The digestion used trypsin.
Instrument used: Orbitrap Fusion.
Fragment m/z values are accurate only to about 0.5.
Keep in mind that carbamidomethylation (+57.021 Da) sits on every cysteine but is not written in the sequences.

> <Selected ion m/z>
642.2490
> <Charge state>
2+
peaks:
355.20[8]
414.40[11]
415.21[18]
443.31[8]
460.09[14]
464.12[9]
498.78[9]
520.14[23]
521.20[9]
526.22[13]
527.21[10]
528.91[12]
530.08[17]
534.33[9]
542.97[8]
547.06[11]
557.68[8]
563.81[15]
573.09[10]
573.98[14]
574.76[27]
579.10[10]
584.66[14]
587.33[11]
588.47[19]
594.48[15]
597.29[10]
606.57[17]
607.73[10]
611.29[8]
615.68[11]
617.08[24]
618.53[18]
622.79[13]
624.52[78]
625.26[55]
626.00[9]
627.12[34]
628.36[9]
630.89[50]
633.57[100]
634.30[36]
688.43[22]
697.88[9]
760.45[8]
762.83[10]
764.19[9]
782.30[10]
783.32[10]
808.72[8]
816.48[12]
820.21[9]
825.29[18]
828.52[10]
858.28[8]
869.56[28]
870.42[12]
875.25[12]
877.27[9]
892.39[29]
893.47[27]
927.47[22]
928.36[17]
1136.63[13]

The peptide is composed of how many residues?
A total of 11 residues.

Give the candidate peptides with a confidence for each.
GLDESDFQDEE [0.99]

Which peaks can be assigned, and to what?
[(520.14, "y4"), (782.30, "y6"), (415.21, "b4"), (617.08, "b6"), (892.39, "b8"), (1136.63, "b10"), (633.57, "precursor-H2O 2+"), (521.20, "y4 M+1")]

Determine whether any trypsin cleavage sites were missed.
Missed sites: 0.

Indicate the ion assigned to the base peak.
At m/z 633.57 the ion is precursor-H2O 2+, which denotes the whole peptide after loss of water.

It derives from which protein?
Water stress and hypersensitive response domain-containing protein (KP509_26G027600, A0A8T2RJ72), residues 304 to 314.

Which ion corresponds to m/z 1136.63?
m/z: 1136.63 | Ion: b10 | Description: the first 10 residues (GLDESDFQDE), charge 1+